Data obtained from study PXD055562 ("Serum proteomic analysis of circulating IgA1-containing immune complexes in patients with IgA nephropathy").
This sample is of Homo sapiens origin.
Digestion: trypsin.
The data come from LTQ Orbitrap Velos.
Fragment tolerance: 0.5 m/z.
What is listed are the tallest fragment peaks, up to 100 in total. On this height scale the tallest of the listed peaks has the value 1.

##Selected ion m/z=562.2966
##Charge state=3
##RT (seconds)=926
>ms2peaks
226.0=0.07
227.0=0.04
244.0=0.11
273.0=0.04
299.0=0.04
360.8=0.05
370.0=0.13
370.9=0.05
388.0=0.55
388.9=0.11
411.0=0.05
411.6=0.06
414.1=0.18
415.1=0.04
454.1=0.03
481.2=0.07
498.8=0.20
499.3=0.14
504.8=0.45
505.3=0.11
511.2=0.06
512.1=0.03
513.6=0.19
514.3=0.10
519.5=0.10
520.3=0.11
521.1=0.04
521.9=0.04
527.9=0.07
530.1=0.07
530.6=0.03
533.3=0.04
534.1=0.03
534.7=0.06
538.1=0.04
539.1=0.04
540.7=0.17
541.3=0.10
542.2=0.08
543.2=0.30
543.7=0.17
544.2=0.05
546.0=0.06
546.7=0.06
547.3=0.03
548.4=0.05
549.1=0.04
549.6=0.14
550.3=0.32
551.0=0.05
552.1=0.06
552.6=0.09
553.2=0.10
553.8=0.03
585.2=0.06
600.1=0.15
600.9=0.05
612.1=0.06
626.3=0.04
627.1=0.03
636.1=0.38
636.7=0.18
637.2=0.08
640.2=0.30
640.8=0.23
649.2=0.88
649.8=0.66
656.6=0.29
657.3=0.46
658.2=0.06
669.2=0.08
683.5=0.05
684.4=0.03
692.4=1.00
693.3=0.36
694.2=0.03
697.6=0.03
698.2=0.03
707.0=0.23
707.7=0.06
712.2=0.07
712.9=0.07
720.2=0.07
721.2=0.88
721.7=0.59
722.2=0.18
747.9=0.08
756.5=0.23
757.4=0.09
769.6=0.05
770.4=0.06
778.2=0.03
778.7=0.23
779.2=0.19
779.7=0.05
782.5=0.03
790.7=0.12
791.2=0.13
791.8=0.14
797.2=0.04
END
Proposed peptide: SGKDPDRFRPDGLPK
Match confidence: good, 90%
Could also be: SNVSRYAEFKNITR (speculative, 5%)
Another sequence also explains some of the peaks.
Modifications: none
Molecular formula: C73H117N23O23
Precursor mass error: -0.8 ppm
Bond coverage: 6 of 14
Peak annotations (best match): {"244.0": "y2", "414.1": "y4", "626.3": "y6", "543.2": "y9²⁺", "649.2": "y11²⁺", "707.0": "y12²⁺", "273.0": "b3", "388.0": "b4", "600.1": "b6", "636.1": "b11²⁺", "721.2": "b13²⁺", "388.9": "b4 M+1", "415.1": "y4 M+1"}